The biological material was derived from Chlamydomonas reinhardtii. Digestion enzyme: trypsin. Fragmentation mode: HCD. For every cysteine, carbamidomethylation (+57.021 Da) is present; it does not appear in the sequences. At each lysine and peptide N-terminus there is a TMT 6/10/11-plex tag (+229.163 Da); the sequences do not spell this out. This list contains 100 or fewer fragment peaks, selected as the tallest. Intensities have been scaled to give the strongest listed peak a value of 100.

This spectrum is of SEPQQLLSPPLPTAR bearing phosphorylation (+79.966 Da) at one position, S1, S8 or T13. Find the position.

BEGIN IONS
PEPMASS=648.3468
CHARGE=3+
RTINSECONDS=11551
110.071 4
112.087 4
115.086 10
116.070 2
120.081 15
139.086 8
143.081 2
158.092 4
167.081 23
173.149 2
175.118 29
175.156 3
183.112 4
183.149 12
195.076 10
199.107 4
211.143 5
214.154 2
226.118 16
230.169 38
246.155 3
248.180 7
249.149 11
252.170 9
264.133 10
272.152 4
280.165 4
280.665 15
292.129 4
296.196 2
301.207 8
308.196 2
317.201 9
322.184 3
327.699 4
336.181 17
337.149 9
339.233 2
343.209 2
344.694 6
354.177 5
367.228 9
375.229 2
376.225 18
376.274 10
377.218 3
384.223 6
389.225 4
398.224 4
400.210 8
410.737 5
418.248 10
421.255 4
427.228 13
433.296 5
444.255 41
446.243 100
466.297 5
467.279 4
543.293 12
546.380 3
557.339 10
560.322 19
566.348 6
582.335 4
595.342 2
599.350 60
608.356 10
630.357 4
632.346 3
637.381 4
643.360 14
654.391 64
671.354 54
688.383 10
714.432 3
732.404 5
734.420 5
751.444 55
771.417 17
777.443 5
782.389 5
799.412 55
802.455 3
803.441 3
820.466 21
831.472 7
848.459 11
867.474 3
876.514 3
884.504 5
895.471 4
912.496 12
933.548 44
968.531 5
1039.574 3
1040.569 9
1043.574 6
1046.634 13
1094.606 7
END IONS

S8 is the modified position, so the peptide reads SEPQQLLS(+79.97)PPLPTAR. The assignment to S8 agrees with y4 at 444.255, y6 at 654.391 and y7 at 751.444, while the assignment to T13 does not. Evidence: b2 at 446.243, b4 at 671.354 and b5 at 799.412. Fits S8. Does not fit S1.

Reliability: very strong
Matched peaks: imm(R-NH3) at 112.087; y1-NH3 at 158.092; y1 at 175.118; internal PL-CO at 183.149; internal PT at 199.107; internal PL at 211.143; internal PQ at 226.118; whole tag at 230.169; y2 at 246.155; internal PPL at 308.196; b1 at 317.201; y6++ at 327.699; internal PQQ at 354.177; y7++ at 376.225; y8-H3PO4++ at 410.737; a2 at 418.248; y4-NH3 at 427.228; y4 at 444.255; b2 at 446.243; y9-H3PO4++ at 467.279; b3 at 543.293; y5 at 557.339; a4 at 643.360; y6 at 654.391; b4 at 671.354; y7-NH3 at 734.420; y7 at 751.444; a5 at 771.417; b5-NH3 at 782.389; b5 at 799.412; y8-H3PO4 at 820.466; a6 at 884.504; b6-NH3 at 895.471; b6 at 912.496; y9-H3PO4 at 933.548; y10-H3PO4 at 1046.634; b8-H3PO4 at 1094.606